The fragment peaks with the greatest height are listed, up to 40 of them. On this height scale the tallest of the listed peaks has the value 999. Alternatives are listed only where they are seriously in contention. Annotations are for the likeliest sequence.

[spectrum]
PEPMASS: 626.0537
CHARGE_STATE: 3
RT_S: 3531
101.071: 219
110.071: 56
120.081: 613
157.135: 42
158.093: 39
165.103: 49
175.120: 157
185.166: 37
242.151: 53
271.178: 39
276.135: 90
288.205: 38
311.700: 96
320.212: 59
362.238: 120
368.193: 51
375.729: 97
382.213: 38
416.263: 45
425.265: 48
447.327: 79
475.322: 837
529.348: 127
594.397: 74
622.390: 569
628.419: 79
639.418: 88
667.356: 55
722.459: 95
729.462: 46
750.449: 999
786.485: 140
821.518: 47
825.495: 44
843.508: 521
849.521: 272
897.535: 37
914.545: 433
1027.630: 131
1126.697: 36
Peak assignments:
mz,ion
175.120,y1+
288.205,y2+
416.263,y3+
529.348,y4+
628.419,y5+
729.462,y6+
786.485,y7+
843.508,y8+
914.545,y9+
1027.630,y10+
1126.697,y11+
362.238,b1+
475.322,b2+
622.390,b3+
750.449,b4+
849.521,b5+
158.093,y1-NH3+
271.178,y2-NH3+
825.495,y8-H2O+
447.327,a2+
594.397,a3+
722.459,a4+
821.518,a5+
242.151,internal-LQ
276.135,internal-FQ
101.071,imm Q
120.081,imm F
Proposed peptide: [+304.2071]-GLFQVLAGGTVLQLR
Est. probability: 99%
Precursor mass error: +6.7 ppm
Matched intensity: 89%
Observed mass: 1875.139 Da
Order not shown by the fragments: none

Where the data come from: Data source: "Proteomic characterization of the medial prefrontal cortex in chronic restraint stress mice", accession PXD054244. The sample is from Mus musculus. Recorded for this sample: material: medial prefrontal cortex. Digest: trypsin. The peptides were measured on Orbitrap Fusion Lumos.